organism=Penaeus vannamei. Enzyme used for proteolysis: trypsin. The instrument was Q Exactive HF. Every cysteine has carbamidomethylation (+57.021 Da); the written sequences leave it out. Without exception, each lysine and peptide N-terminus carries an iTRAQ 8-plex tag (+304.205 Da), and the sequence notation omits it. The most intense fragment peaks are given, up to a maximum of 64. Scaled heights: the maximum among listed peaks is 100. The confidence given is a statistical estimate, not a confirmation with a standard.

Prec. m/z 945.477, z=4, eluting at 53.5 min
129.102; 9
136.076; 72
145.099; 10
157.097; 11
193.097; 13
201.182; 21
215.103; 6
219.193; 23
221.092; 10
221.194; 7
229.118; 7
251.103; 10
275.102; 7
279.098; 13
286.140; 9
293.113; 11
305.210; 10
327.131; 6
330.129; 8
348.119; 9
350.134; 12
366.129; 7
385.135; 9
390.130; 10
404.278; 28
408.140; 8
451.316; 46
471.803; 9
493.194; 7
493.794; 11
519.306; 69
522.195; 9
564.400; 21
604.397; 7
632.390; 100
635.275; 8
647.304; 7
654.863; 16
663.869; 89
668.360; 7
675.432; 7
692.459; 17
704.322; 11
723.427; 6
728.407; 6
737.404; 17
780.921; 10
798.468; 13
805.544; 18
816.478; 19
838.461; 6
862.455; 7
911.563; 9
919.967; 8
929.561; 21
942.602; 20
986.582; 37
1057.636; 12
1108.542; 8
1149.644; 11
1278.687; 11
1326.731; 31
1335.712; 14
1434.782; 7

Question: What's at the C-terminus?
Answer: Lysine (K).

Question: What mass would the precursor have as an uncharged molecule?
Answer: 3777.879 Da. Working: subtract the proton mass 1.00728 from the m/z, then multiply by 4.

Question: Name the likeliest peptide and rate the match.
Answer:
#1 VDIPSIGYEGVEYDVDYSFPGDN(+0.98)HLQIK | 98%

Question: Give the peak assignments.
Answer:
ion	m/z
y1	451.316
y2	564.400
y3	692.459
y4	805.544
y5	942.602
y5++	471.803
y6	1057.636
y9	1326.731
y9++	663.869
y10++	737.404
y11++	780.921
y12++	862.455
y13++	919.967
y16++	1108.542
b1	404.278
b2	519.306
b3	632.390
b5	816.478
b6	929.561
b7	986.582
b8	1149.644
b9	1278.687
b10	1335.712
b11	1434.782
y3-NH3	675.432
y9-H2O++	654.863
y10-H2O++	728.407
b5-H2O	798.468
b6-H2O	911.563
a3	604.397
int GV-CO	129.102
int GV	157.097
int GY-CO	193.097
int DV	215.103
int GY	221.092
int DI	229.118
int YS	251.103
int YE-H2O	275.102
int YD	279.098
int EGV	286.140
int YE	293.113
int DVD	330.129
int DYS-H2O	348.119
int GYE	350.134
int DYS	366.129
int PGDN(+0.98)	385.135
int EYD-H2O	390.130
int EYD	408.140
int YDVD	493.194
int PGDN(+0.98)H	522.195
int PGDN(+0.98)HL	635.275
int PSIGYE	647.304
imm(Y)	136.076
whole tag	305.210

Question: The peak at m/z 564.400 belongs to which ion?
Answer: m/z 564.400, ion y2, the last 2 residues (IK), charge 1+.

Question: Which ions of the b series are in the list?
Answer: b1, b2, b3, b5, b6, b7, b8, b9, b10 and b11.

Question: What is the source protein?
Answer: Beta-1,3-glucan-binding protein (P81182), residues 1223 to 1250 (not unique: other genes encoding it, 3).

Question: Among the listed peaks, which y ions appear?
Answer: y1, y2, y3, y4, y5, y6, y9, y10, y11, y12, y13 and y16.